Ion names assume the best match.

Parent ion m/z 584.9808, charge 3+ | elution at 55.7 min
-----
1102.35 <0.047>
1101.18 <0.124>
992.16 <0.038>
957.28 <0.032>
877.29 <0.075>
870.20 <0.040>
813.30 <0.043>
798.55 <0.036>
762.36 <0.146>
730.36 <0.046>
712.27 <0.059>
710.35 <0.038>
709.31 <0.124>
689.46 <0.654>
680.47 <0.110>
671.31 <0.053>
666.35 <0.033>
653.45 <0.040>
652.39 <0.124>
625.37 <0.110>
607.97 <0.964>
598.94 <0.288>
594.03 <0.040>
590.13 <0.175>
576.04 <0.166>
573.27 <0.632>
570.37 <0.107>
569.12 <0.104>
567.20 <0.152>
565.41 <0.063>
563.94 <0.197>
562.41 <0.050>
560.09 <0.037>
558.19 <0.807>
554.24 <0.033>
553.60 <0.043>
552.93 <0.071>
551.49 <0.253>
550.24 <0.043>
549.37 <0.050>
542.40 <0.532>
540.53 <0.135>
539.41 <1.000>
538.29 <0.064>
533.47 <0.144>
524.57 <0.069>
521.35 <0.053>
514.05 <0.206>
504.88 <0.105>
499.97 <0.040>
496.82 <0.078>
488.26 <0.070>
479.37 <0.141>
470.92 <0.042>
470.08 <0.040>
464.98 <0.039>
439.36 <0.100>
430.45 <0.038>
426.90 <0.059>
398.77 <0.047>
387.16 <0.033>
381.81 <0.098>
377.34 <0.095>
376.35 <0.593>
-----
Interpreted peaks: 376.35 = y1, 539.41 = y2, 652.39 = y3, 709.31 = y4, 625.37 = b3, 712.27 = b4, 813.30 = b5, 479.37 = b7^2, 551.49 = b9^2, 607.97 = b10^2, 542.40 = b9-H2O^2, 598.94 = b10-H2O^2, 540.53 = y2+i, 653.45 = y3+i, 710.35 = y4+i
Matches:
  [+229.1629]-M[+15.9949]FTSTGSSGLYK[+229.1629]: 0.99
Mods: a TMT 6/10/11-plex tag on the N-terminus, oxidation on M1 and a TMT 6/10/11-plex tag on K12 | Calculated monoisotopic mass: 1751.9170 Da | Precursor mass error: +2.1 ppm | Matched intensity: 44% | Organism: Homo sapiens | Precursor neutral mass: 1751.921 Da | Order not shown by the fragments: M1-T3, G6-S7

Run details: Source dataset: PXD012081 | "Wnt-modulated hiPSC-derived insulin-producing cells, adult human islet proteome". Biological source: Homo sapiens. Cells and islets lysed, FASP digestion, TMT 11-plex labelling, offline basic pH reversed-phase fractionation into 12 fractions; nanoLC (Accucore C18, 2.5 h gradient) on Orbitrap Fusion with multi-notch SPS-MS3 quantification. Recorded for this sample: run type: fraction series; material: hiPSC-derived pancreatic endocrine cells and adult pancreatic islets (mixed in TMT pool); extract: basic pH reversed-phase peptide fraction. The digesting enzyme was trypsin. Instrument = Orbitrap Fusion; fragmentation = CID. Fragments were measured at unit resolution, so match them within 0.5 m/z.